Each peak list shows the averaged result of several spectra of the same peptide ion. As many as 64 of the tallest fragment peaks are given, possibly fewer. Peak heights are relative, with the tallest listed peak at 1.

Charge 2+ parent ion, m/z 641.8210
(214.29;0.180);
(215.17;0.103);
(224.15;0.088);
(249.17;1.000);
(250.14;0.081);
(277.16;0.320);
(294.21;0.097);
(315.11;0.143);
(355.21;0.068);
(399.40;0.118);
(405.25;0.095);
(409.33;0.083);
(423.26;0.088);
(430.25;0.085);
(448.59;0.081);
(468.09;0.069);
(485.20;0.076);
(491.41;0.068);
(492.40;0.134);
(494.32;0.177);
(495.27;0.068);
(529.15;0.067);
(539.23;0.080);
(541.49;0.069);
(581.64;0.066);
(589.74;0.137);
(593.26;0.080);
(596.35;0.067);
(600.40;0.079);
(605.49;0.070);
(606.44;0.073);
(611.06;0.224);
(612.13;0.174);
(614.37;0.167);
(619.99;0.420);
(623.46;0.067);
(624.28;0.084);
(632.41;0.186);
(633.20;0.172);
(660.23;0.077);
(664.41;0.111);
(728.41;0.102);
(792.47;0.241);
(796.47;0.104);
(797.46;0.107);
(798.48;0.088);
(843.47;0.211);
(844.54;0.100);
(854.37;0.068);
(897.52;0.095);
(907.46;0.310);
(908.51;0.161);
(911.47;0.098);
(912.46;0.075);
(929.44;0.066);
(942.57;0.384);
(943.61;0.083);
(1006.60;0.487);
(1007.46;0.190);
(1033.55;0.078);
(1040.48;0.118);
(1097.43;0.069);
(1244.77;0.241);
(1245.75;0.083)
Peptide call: YIVDGAAVAEM[+15.9949]K (confidence 0.99)
Formula: C56H91N13O19S; Protein match: PF03932 family protein CutC (cutC, P67826); Location: 228-239; Taxon: Escherichia coli; Residues whose order the peaks leave open: Y1-I2, G5-A6, M11-K12
Fragment annotation:
(214.29;0.180) [?];
(215.17;0.103) [?];
(224.15;0.088) [?];
(249.17;1.000) [a2];
(250.14;0.081) [?];
(277.16;0.320) [b2];
(294.21;0.097) [y2];
(315.11;0.143) [?];
(355.21;0.068) [?];
(399.40;0.118) [?];
(405.25;0.095) [y3-H2O];
(409.33;0.083) [?];
(423.26;0.088) [y3];
(430.25;0.085) [?];
(448.59;0.081) [?];
(468.09;0.069) [?];
(485.20;0.076) [?];
(491.41;0.068) [b4];
(492.40;0.134) [?];
(494.32;0.177) [y4];
(495.27;0.068) [y4 iso1];
(529.15;0.067) [?];
(539.23;0.080) [?];
(541.49;0.069) [?];
(581.64;0.066) [?];
(589.74;0.137) [?];
(593.26;0.080) [y5];
(596.35;0.067) [?];
(600.40;0.079) [?];
(605.49;0.070) [?];
(606.44;0.073) [?];
(611.06;0.224) [?];
(612.13;0.174) [?];
(614.37;0.167) [?];
(619.99;0.420) [?];
(623.46;0.067) [?];
(624.28;0.084) [?];
(632.41;0.186) [?];
(633.20;0.172) [?];
(660.23;0.077) [?];
(664.41;0.111) [y6];
(728.41;0.102) [?];
(792.47;0.241) [y8];
(796.47;0.104) [?];
(797.46;0.107) [?];
(798.48;0.088) [?];
(843.47;0.211) [?];
(844.54;0.100) [?];
(854.37;0.068) [?];
(897.52;0.095) [?];
(907.46;0.310) [y9];
(908.51;0.161) [y9 iso1];
(911.47;0.098) [?];
(912.46;0.075) [?];
(929.44;0.066) [?];
(942.57;0.384) [?];
(943.61;0.083) [?];
(1006.60;0.487) [y10];
(1007.46;0.190) [y10 iso1];
(1033.55;0.078) [?];
(1040.48;0.118) [?];
(1097.43;0.069) [?];
(1244.77;0.241) [?];
(1245.75;0.083) [?]

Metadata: The sample comes from Escherichia coli. Fragmentation was done with HCD. Expect fragment mass errors of up to 0.5 m/z.